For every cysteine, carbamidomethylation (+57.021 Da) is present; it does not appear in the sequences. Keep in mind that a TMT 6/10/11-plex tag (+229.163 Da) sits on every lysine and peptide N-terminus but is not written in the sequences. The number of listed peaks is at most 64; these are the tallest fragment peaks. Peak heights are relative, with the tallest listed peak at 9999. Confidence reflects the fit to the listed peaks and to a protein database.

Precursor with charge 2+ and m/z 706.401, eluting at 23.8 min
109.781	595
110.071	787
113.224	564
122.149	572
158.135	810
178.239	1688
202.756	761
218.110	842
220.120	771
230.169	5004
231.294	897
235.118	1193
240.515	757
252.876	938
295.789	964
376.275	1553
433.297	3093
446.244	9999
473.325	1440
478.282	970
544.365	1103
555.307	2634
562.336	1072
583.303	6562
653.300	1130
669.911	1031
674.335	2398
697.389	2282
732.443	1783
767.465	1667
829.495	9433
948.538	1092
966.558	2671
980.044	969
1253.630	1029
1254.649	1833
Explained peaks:
y1 +K	376.28
y2 +G	433.30
y3 +E	562.34
y5 +GI	732.44
y6 +P	829.50
y7 +H	966.56
b2 +TD	446.24
b3 +H	583.30
y7-H2O	948.54
a3	555.31
precursor-H2O^2	697.39
HP internal	235.12
H immonium	110.07
cleaved tag	230.17
Sequence: TDHPGIEGK
Probability: 0.99
Mods: only the fixed ones
Molecular formula: C56[13C]8H104N14[15N]2O19
Monoisotopic mass: 1410.7873 Da
Backbone bonds with an ion: 6 of 8
Source protein: MICOS complex subunit MIC60 (IMMT, A0ABI7VZU1)
Protein positions: 171-179
Species: Felis catus
Neutral mass: 1410.787 Da

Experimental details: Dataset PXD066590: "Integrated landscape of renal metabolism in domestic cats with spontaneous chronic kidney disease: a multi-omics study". The sample was taken from Felis catus. Enzyme used for proteolysis: trypsin. Spectra were acquired on Orbitrap Fusion Lumos.